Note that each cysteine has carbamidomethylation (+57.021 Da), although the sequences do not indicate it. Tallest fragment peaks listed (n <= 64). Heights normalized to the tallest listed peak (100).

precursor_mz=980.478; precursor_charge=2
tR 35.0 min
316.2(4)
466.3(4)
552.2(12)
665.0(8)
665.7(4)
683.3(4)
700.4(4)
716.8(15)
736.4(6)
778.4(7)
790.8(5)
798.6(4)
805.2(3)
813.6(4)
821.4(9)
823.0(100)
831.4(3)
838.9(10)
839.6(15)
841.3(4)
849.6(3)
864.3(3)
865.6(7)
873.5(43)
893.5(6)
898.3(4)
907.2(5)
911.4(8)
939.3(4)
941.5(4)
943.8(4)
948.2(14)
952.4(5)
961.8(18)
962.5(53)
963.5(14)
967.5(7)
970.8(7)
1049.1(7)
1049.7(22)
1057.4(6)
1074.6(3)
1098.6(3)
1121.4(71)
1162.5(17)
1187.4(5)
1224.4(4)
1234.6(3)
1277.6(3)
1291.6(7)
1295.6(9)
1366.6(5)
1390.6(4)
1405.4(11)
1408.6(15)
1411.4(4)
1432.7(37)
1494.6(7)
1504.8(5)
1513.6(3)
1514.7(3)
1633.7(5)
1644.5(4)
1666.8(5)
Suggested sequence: GIGVEVNELSPEAIEEM(+15.99)K, confident, 99%
Modifications: oxidation on M17; Backbone bonds with an ion: 11 of 17; Taxon: Anaerotignum neopropionicum; Stretches of unproven order: G1-V4, P11-E12, M17-K18
Ion assignments: y4 at 552.2; y6 at 736.4; y8 at 962.5; y9 at 1049.7; y10 at 1162.5; y11 at 1291.6; y12 at 1405.4; y13 at 1504.8; y14 at 1633.7; b9 at 911.4; b12 at 1224.4; b13 at 1295.6; b14 at 1408.6; b16 at 1666.8; b9-H2O at 893.5; b13-H2O at 1277.6; b14-H2O at 1390.6; y8 isotope at 963.5

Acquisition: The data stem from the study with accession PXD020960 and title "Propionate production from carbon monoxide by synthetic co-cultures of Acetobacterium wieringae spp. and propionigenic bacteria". Species in the dataset: Acetobacterium wieringae and Anaerotignum neopropionicum DSM 3847. Recorded for this sample: strain: Acetobacterium wieringae strain JM + Anaerotignum neopropionicum DSM 3847; material: cell pellet; treatment: carbon monoxide with 20 mM acetate; medium: basal medium with 1 mM formate, 0.1 g/L yeast extract, 20 mM acetate, CO/N2/CO2 (50:30:20) headspace; time: day 15; extract: SDS lysate, in-gel trypsin digest; fraction: gel slice 1. Enzymatic digestion was performed using trypsin. Acquisition: CID on LTQ Orbitrap. Expect fragment mass errors of up to 0.5 m/z.